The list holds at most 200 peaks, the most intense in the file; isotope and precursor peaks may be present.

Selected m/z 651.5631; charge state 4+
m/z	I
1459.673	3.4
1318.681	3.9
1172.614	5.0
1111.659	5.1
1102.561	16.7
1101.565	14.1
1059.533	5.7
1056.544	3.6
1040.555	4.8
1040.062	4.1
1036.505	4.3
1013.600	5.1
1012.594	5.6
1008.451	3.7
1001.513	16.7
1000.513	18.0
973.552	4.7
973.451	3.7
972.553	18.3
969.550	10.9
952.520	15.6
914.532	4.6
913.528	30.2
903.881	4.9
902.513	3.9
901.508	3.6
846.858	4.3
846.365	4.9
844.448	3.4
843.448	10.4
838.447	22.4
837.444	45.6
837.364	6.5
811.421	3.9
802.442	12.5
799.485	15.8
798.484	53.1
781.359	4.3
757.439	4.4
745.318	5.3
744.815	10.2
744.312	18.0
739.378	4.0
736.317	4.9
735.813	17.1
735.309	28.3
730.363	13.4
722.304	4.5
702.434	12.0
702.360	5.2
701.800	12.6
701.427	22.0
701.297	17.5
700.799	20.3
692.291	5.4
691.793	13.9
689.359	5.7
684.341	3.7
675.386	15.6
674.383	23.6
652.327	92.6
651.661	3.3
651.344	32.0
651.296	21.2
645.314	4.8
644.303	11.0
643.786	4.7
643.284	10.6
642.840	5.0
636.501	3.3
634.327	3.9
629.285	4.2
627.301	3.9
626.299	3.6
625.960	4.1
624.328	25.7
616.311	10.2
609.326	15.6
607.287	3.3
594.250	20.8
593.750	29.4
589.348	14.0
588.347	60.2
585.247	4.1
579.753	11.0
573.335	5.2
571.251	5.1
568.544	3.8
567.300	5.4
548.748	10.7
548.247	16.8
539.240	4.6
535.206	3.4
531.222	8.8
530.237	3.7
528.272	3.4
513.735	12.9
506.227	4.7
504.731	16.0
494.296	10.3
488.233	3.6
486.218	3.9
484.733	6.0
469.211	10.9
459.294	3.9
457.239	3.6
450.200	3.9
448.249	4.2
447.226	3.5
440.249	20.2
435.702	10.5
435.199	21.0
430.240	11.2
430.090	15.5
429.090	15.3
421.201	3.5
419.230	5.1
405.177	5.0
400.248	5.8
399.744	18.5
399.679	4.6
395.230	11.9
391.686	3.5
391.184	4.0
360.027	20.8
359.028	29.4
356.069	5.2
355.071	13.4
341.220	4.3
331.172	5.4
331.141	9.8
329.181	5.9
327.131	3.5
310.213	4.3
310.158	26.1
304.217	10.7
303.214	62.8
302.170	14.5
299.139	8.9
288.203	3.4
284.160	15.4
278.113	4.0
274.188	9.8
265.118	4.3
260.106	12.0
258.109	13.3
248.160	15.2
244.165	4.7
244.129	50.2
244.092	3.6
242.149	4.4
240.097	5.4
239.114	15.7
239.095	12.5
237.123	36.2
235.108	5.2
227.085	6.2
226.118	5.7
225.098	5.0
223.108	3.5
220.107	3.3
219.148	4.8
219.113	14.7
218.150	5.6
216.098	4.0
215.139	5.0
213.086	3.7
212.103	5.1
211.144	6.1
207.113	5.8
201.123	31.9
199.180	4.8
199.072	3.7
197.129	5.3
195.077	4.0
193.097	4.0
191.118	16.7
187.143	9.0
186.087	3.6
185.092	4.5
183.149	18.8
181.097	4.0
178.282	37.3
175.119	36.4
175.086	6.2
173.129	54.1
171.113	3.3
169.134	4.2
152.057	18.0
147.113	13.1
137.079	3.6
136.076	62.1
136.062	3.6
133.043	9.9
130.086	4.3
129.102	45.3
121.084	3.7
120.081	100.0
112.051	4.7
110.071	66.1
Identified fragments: 175.119 = y1 +R | 303.214 = y2 +K | 588.347 = y5 +GLD | 701.427 = y6 +L | 798.484 = y7 +P | 399.744 = y7++ | 969.550 = y9 +GN | 1318.681 = y12 +DSF | 239.114 = b2 +HT | 531.222 = b4 +EY | 644.303 = b5 +L | 781.359 = b6 +H | 391.184 = b6++ | 513.735 = b9++ +SSA | 593.750 = b10++ +C(+57.02) | 643.284 = b11++ +V | 700.799 = b12++ +D | 744.312 = b13++ +S | 846.365 = b15++ +FG | 1008.451 = b18++ +NPL | 448.249 = y8-NH3++ | 952.520 = y9-NH3 | 469.211 = b8-H2O++ | 504.731 = b9-H2O++ | 691.793 = b12-H2O++ | 735.309 = b13-H2O++ | 616.311 = a5 | 331.141 = internal AC(+57.02)V | 110.071 = imm(H) | 120.081 = imm(F) | 133.043 = imm(C(cam)) | 136.076 = imm(Y) | 121.084 = imm(F) M+1 | 137.079 = imm(Y) M+1 | 304.217 = y2 M+1 | 391.686 = b6++ M+1 | 400.248 = y7++ M+1 | 589.348 = y5 M+1 | 594.250 = b10++ M+1 | 643.786 = b11++ M+1 | 692.291 = b12-H2O++ M+1 | 701.297 = b12++ M+1 | 701.800 = b12++ M+2 | 702.434 = y6 M+1 | 735.813 = b13-H2O++ M+1 | 736.317 = b13-H2O++ M+2 | 744.815 = b13++ M+1 | 745.318 = b13++ M+2 | 799.485 = y7 M+1
Sequences that fit:
#1 HTEYLHSSAC(+57.02)VDSFGNPLGLDKR (prob. 99%)
Bond coverage: 16 of 22
Protein: Zinc finger protein 644 (Zfp644, E9QA22)
Residues: 605-627
Species: Mus musculus
Observed mass: 2602.223 Da
Residues whose order the peaks leave open: H1-T2, E3-Y4, S7-A9, G19-D21

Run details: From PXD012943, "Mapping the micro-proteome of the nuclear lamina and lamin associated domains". Sample origin: Mus musculus. Nuclei isolated, lysed in urea, trypsin digested, biotinylated peptides enriched with anti-biotin antibody (BioSITe), C18 desalted; nanoLC-MS/MS on Orbitrap Fusion Lumos, 95 min gradient, HCD. Peptides were produced with trypsin as the protease. Which fragmentation method? HCD.